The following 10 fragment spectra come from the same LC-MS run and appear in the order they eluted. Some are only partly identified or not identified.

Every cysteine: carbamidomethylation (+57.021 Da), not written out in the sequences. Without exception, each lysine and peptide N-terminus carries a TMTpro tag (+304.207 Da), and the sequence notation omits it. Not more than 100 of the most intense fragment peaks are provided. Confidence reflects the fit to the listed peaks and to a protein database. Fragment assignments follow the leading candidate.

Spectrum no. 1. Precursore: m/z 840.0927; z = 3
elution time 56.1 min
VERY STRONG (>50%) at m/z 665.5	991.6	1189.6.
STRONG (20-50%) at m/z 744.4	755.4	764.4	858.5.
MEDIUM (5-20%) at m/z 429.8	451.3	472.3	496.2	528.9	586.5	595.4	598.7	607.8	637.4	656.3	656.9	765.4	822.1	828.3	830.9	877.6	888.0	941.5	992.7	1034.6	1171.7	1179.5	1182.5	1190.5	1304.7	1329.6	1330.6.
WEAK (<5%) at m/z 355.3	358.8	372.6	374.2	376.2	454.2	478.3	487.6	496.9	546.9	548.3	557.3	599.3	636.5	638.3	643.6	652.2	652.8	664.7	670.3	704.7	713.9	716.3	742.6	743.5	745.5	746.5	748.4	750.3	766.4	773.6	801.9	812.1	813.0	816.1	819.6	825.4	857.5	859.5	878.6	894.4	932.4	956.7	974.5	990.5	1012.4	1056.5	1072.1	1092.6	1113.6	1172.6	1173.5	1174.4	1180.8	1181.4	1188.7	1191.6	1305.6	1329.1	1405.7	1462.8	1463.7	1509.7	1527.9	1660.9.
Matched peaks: b_1 at 376.2, b_5++ at 429.8, y_1 at 451.3, b_6++ at 478.3, y_5++ at 496.2, b_7++ at 528.9, b_8++ at 557.3, y_7++ at 595.4, b_9++ at 607.8, y_2 at 637.4, y_2 isotope at 638.3, y_8++ at 652.8, b_10++ at 665.5, b_11++ at 713.9, b_4 at 744.4, b_4 isotope at 745.5, y_3-NH3 at 748.4, b_12-H2O++ at 755.4, b_12++ at 764.4, y_3 at 765.4, y_3 isotope at 766.4, b_13++ at 813.0, y_12-H2O++ at 822.1, y_12++ at 830.9, b_5 at 858.5, b_5 isotope at 859.5, b_14++ at 877.6, y_13++ at 888.0, y_4 at 894.4, b_15++ at 941.5, y_5 at 991.6, y_5 isotope at 992.7, b_16++ at 1034.6, b_7 at 1056.5, y_6 at 1092.6, b_8 at 1113.6, y_7-H2O at 1171.7, y_7 at 1189.6, y_7 isotope at 1190.5, y_8 at 1304.7, y_8 isotope at 1305.6, b_10 at 1329.6, b_10 isotope at 1330.6, y_10 at 1462.8, y_10 isotope at 1463.7, y_12 at 1660.9
Best hit: ACAHNPTGTDPTPEQWK (confident)
Modified residues: only the fixed ones
Calculated mass: 2517.2568 Da
Precursor mass error: -0.2 ppm
Explained intensity: 77%
Bonds covered: 14 of 16

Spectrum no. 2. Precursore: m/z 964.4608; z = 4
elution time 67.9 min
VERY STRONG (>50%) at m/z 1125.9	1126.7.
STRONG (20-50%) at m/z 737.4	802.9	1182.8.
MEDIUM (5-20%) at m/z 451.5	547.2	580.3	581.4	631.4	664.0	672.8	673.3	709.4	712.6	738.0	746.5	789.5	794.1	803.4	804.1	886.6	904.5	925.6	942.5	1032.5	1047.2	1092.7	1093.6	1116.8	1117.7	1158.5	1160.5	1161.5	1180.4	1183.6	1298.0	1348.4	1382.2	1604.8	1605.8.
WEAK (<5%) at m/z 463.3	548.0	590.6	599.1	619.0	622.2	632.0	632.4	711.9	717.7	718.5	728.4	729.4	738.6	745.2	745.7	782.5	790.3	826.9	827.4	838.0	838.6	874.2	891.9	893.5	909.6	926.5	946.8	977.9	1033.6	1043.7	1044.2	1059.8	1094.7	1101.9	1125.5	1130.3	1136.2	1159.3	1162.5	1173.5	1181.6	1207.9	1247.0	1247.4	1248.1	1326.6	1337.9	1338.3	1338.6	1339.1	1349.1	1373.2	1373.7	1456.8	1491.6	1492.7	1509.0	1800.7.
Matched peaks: y_1 at 451.5, y_5++ at 463.3, y_7++ at 547.2, y_2 at 580.3, b_9++ at 631.4, y_3 at 709.4, b_4 at 718.5, b_11++ at 746.5, b_5 at 789.5, b_12++ at 802.9, y_4 at 838.6, b_6-H2O at 886.6, b_6 at 904.5, y_5 at 925.6, y_5 isotope at 926.5, b_7 at 1032.5, b_7 isotope at 1033.6, y_7 at 1093.6, y_7 isotope at 1094.7, y_18++ at 1125.9, b_8 at 1160.5, b_8 isotope at 1161.5, y_19++ at 1182.8, y_21++ at 1298.0, b_22++ at 1338.3, y_22++ at 1348.4, b_12 at 1604.8, b_12 isotope at 1605.8
Best hit: QADVADQQTTELPAEN[+0.9840]GETENQSPASEEEK (likely); else QADVADQQTTELPAENGETEN[+0.9840]QSPASEEEK (unlikely)
The peaks do not settle the modification site.

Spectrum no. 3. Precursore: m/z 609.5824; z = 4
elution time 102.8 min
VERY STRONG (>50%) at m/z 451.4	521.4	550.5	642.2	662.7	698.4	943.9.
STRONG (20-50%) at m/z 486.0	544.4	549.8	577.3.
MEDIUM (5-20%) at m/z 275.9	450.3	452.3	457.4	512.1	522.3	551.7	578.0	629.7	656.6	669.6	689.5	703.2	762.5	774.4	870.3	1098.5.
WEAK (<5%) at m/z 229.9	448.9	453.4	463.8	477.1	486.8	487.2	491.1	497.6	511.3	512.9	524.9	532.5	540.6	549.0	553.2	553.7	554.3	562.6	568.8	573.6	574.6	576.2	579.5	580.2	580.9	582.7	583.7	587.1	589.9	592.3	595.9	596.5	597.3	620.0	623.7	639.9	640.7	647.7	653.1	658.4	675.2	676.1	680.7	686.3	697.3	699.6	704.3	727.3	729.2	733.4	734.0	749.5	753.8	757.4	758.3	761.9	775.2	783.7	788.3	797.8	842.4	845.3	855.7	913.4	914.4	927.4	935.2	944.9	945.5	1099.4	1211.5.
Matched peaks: y_2++ at 275.9, y_1 at 451.4, y_1 isotope at 452.3, b_6++ at 457.4, b_7++ at 486.0, y_2-H2O at 532.5, b_9++ at 549.8, y_2 at 550.5, y_7++ at 577.3, b_11++ at 642.2, y_9++ at 669.6, b_12-H2O++ or y_10-NH3++ at 689.5, b_12++ or y_10++ at 698.4, b_15++ at 870.3, b_6 at 913.4, b_6 isotope at 914.4, b_16++ at 943.9, b_9 at 1098.5, b_9 isotope at 1099.4, b_10 at 1211.5
Best hit: SSTFDAGAGIALNDNFVK (confident)
Modified residues: only the fixed ones
Calculated mass: 2434.2989 Da
Precursor mass error: +0.6 ppm
Explained intensity: 58%
Bonds covered: 8 of 17

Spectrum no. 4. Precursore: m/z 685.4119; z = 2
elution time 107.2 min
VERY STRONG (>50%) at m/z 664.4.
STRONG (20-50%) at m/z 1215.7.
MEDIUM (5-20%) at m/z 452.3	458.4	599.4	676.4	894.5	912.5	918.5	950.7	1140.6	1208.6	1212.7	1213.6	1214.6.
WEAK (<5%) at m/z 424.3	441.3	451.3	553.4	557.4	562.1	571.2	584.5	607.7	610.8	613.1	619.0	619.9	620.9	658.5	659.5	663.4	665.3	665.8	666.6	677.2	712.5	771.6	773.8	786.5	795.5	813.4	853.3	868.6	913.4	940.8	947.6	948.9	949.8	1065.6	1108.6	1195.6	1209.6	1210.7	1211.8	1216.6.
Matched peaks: a_1 at 424.3, b_1 at 452.3, y_4 at 458.4, b_2 at 599.4, y_6 at 658.5, y_6 isotope at 659.5, precursor-H2O++ at 676.4, b_3 at 712.5, y_7 at 771.6, b_4 at 813.4, b_5-H2O at 894.5, b_5 at 912.5, b_5 isotope at 913.4, y_8 at 918.5
Best hit: FFLTVPVSR (confident)
Modified residues: only the fixed ones
Calculated mass: 1368.8090 Da
Precursor mass error: +0.2 ppm
Explained intensity: 24%
Bonds covered: 5 of 8

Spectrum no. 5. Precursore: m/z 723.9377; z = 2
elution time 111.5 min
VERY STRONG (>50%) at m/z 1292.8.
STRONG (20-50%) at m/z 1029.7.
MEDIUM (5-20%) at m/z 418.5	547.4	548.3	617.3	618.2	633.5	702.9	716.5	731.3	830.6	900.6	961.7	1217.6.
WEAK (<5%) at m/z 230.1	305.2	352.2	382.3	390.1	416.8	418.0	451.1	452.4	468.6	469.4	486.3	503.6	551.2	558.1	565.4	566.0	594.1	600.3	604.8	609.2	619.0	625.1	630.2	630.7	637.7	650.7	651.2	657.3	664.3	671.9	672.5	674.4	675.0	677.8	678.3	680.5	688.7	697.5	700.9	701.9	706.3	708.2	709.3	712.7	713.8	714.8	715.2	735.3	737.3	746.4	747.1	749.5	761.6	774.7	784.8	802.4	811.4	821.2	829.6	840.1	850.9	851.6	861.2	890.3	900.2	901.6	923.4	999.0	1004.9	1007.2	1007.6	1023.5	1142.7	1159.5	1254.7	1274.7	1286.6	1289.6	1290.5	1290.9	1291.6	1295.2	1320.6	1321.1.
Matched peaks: b_1 at 418.5, y_4-NH3 at 469.4, y_4 at 486.3, b_2 at 547.4, y_5 at 617.3, b_3 at 618.2, y_6 at 716.5, b_4 at 731.3, y_7 at 829.6, b_5 at 830.6, y_8 at 900.6, y_8 isotope at 901.6, b_6 at 961.7, y_9 at 1029.7, b_8 at 1159.5, b_9-H2O at 1254.7
Best hit: LEALVMPTLR (confident)
Modified residues: only the fixed ones
Calculated mass: 1445.8601 Da
Precursor mass error: +0.5 ppm
Explained intensity: 31%
Bonds covered: 7 of 9

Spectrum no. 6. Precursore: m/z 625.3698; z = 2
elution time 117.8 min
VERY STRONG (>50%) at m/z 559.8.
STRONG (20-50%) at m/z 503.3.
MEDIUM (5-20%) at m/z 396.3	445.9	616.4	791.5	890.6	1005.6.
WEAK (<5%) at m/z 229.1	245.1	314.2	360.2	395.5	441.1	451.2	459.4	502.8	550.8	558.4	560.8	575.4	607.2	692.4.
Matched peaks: y_3 at 360.2, y_4 at 459.4, b_4-H2O at 575.4, precursor-H2O++ at 616.4, b_5 at 692.4, b_6 at 791.5, b_7 at 890.6, b_8 at 1005.6
Best hit: GSGSVVVDLL (probable)
Modified residues: only the fixed ones
Calculated mass: 1248.7250 Da
Precursor mass error: +0.0 ppm
Explained intensity: 24%
Bonds covered: 4 of 9

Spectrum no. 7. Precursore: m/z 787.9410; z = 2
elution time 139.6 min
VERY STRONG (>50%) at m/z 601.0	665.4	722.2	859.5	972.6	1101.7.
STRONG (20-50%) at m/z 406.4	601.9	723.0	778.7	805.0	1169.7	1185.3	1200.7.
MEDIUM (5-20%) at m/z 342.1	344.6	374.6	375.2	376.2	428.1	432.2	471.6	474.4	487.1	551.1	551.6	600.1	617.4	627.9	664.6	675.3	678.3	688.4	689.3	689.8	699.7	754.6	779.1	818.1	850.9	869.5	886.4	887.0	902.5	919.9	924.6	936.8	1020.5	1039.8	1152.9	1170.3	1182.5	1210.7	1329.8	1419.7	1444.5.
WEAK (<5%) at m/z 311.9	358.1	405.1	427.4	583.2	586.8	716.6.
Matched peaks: y_3-NH3 at 358.1, y_3 at 375.2, b_1 at 406.4, y_4 at 474.4, y_6 at 716.6, precursor-H2O++ at 779.1, b_5 at 859.5, y_8-NH3 at 869.5, y_8 at 886.4, b_6 at 972.6, b_7 at 1101.7, y_10 at 1169.7, b_8 at 1200.7, b_9 at 1329.8
Best hit: TPWGIIEVENL (confident)
Modified residues: only the fixed ones
Calculated mass: 1573.8676 Da
Precursor mass error: -0.1 ppm
Explained intensity: 34%
Bonds covered: 7 of 10

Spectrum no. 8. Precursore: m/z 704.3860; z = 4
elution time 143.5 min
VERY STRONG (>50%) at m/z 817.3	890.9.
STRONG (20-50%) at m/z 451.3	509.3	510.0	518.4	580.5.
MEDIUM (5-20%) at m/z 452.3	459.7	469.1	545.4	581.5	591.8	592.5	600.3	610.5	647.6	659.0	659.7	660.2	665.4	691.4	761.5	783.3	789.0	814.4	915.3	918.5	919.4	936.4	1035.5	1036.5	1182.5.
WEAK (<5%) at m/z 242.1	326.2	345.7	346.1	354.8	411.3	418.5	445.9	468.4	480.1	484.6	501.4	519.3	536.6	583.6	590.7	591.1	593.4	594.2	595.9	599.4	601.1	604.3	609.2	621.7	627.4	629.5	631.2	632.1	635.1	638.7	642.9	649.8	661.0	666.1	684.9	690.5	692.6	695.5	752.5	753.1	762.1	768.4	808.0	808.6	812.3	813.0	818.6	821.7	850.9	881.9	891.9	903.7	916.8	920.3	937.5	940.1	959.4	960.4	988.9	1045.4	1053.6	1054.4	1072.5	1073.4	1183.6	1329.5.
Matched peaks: y_1 at 451.3, y_1 isotope at 452.3, b_8++ at 518.4, y_2 at 580.5, y_2 isotope at 581.5, b_9++ at 591.8, y_8++ at 647.6, y_3-NH3 at 691.4, y_3-NH3 isotope at 692.6, y_10++ at 768.4, y_11++ at 817.3, y_12++ at 890.9, b_7-H2O at 918.5, b_7-H2O isotope at 919.4, b_7 at 936.4, b_7 isotope at 937.5, b_8 at 1035.5, b_8 isotope at 1036.5, b_9 or b_19++ at 1182.5
Best hit: PGGDFGTVFPEIPVEFLQEK (confident)
Modified residues: only the fixed ones
Calculated mass: 2813.5137 Da
Precursor mass error: +0.4 ppm
Explained intensity: 51%
Bonds covered: 7 of 19

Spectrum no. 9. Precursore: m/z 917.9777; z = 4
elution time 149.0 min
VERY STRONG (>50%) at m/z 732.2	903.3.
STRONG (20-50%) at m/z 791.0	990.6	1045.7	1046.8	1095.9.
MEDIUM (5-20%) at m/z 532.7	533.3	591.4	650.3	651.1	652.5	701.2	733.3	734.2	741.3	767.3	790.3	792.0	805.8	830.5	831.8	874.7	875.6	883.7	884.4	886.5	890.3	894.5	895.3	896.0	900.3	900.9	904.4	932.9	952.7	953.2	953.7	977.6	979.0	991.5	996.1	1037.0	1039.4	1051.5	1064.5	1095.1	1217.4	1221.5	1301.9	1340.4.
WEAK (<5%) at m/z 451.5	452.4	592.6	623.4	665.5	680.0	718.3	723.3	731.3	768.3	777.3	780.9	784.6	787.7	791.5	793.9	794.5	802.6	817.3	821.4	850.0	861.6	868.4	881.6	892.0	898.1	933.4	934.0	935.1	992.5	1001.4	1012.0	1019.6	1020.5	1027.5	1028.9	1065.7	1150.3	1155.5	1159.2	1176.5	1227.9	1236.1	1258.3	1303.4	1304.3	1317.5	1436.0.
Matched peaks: y_4 at 767.3, b_11++ at 790.3, b_5 at 830.5, b_12++ at 883.7, y_13++ at 903.3, b_6 at 990.6, b_6 isotope at 991.5, y_15++ at 1045.7, y_7 at 1064.5, y_16++ at 1095.1, b_9 at 1317.5
Best hit: PSDLLCPETYVWVPIEQCLPSLDNSK (probable)
Modified residues: only the fixed ones
Calculated mass: 3667.8763 Da
Precursor mass error: +1.5 ppm
Explained intensity: 29%
Bonds covered: 9 of 25

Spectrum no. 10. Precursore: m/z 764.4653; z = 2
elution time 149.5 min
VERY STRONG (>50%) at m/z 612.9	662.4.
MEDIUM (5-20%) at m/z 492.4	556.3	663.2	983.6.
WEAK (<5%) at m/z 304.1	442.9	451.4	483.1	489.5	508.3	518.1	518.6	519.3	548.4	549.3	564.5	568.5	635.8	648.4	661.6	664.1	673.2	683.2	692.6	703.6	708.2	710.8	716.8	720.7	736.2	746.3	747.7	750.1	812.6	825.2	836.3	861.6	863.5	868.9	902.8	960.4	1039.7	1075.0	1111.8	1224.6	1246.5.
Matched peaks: b_2 at 489.5, b_7 at 983.6, b_9 at 1224.6
Best hit: AIGPQLVQLVW (likely)

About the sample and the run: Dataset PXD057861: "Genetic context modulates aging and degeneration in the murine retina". The biological material was derived from Mus musculus. Recorded for this sample: material: retina; mixed conditions: nine mouse strains at 4, 12 and 18 months, both sexes, plus pooled carrier channel. Enzyme used for proteolysis: trypsin. Fragmentation was carried out by CID, with Orbitrap Eclipse as the instrument. Fragment masses are of low resolution, good to about 0.5 m/z.